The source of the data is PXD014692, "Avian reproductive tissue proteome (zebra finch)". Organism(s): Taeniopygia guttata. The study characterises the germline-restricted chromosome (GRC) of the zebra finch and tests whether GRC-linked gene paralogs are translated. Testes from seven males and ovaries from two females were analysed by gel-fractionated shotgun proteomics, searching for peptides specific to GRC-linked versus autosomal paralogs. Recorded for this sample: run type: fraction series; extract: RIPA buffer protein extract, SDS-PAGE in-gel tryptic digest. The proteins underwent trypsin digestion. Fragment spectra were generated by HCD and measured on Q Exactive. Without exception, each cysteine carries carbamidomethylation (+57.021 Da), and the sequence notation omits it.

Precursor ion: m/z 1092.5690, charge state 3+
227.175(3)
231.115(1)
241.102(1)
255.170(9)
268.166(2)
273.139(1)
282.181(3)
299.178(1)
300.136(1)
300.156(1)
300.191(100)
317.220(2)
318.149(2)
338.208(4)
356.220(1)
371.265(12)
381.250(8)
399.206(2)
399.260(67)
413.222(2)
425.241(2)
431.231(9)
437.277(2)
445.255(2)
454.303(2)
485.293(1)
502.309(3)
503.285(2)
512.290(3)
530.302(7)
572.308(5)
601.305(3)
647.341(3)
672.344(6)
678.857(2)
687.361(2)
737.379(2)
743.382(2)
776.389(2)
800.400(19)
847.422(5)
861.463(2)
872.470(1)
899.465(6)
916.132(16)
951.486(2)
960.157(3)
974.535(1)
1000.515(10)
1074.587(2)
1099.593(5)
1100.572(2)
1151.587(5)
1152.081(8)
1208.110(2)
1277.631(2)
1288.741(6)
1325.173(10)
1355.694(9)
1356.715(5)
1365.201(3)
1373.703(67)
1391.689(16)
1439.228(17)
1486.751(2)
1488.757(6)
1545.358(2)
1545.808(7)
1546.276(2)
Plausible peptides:
1. SVLVMPPHIAAERPLTGDYEVTVGAAGGPGASR (90%)
Monoisotopic mass: 3274.6768 Da; Mass error: +2.5 ppm; Species: Taeniopygia guttata; Measured neutral mass: 3274.685 Da
Marked peaks: 231.115 -> int(VM), 282.181 -> b3-H2O, 300.191 -> b3, 371.265 -> a4, 381.250 -> b4-H2O, 399.260 -> b4, 431.231 -> b8++, 445.255 -> int(PPHI), 502.309 -> a5, 512.290 -> b5-H2O, 530.302 -> b5, 601.305 -> y7, 672.344 -> y8, 743.382 -> y9, 800.400 -> y10, 861.463 -> b8, 899.465 -> y11, 974.535 -> b9, 1000.515 -> y12, 1099.593 -> y13, 1151.587 -> y24++, 1152.081 -> y24++ isotope, 1208.110 -> y25++, 1325.173 -> y27++, 1365.201 -> y28-NH3++, 1373.703 -> y28++, 1391.689 -> y15, 1439.228 -> y29++, 1488.757 -> y30++